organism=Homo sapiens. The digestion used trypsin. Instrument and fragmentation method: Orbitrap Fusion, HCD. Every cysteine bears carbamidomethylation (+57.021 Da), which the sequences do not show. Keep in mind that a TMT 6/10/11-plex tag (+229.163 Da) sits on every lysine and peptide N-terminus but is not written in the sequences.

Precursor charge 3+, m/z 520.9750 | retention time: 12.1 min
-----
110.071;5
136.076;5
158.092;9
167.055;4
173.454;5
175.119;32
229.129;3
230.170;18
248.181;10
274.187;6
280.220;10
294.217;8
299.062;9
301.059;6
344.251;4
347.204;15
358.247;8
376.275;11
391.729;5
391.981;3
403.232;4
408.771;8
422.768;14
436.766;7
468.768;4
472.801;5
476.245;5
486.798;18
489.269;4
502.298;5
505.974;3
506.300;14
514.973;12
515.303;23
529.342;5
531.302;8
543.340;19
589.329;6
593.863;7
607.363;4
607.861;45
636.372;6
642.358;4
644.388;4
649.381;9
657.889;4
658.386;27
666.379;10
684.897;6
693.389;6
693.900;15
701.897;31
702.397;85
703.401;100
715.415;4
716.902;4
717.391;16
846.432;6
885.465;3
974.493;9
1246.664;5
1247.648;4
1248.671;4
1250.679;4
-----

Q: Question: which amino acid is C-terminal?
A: R, that is, arginine.

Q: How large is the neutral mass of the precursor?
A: Neutral mass = 3 × (m/z − 1.00728) = 1559.903 Da.

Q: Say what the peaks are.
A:
* 175.119 = y1+
* 347.204 = y3+
* 476.245 = y4+
* 589.329 = y5+
* 717.391 = y6+
* 846.432 = y7+
* 974.493 = y8+
* 294.217 = b1++
* 358.247 = b2++
* 422.768 = b3++
* 486.798 = b4++
* 543.340 = b5++
* 607.861 = b6++
* 658.386 = b7++
* 693.900 = b8++
* 158.092 = y1-NH3+
* 229.129 = y2-NH3+
* 649.381 = b7-H2O++
* 684.897 = b8-H2O++
* 514.973 = precursor-H2O+++
* 515.303 = precursor-NH3+++
* 230.170 = intact tag

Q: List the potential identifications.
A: KQEQLETAR
Conf.: almost certain
Competing matches: -

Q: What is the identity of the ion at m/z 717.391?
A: m/z 717.391 = y6+; the last 6 residues (QLETAR), charge 1+.

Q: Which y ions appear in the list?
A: y1, y3, y4, y5, y6, y7 and y8.

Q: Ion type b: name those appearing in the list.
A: b1, b2, b3, b4, b5, b6, b7 and b8.

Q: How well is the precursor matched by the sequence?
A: The error is -0.3 ppm relative to the theoretical m/z of 520.9752.